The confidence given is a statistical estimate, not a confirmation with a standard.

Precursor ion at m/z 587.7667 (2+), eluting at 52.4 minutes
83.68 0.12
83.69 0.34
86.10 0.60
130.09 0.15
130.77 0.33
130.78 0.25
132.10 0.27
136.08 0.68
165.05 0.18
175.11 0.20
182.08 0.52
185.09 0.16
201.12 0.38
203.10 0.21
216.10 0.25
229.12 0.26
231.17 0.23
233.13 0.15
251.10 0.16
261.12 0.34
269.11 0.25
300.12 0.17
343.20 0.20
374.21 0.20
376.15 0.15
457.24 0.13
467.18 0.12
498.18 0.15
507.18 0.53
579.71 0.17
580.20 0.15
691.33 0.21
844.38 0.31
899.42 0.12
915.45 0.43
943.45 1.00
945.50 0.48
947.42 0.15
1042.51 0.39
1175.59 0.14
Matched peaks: 86.10: L/I immonium, 136.08: Y immonium, 175.11: a2, 182.08: y1, 185.09: b2-18, 203.10: b2, 251.10: y2-18, 269.11: y2, 300.12: b3-18, 374.21: int PYL, 376.15: int DPY, 467.18: y4-17, 691.33: b6
Interpretation: TTDPYLTNSY
Confidence in the match: fairly high, 90%
Modified residues: none; Precursor mass error: -0.1 ppm; Explained intensity: 32%; Bonds covered: 4 of 9; Source protein: Carbohydrate sulfotransferase 15 (CHST15, Q7LFX5); Observed mass: 1173.519 Da

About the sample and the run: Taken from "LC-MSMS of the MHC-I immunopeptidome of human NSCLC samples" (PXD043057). The material is from Homo sapiens. Frozen tumor tissue homogenized in CHAPS lysis buffer; MHC I complexes immunoprecipitated with W6/32 antibody beads, acid-eluted, peptides desalted on C18 stage tips; label-free nanoLC-MS/MS (C18, positive mode) on Q Exactive HF or Orbitrap Exploris 480. Conditions of this sample: material: lung tumor tissue; clinical group: non-small cell lung carcinoma; extract: MHC class I immunoprecipitation (W6/32), eluted peptides. The peptides under study were measured in the absence of a protease digestion step.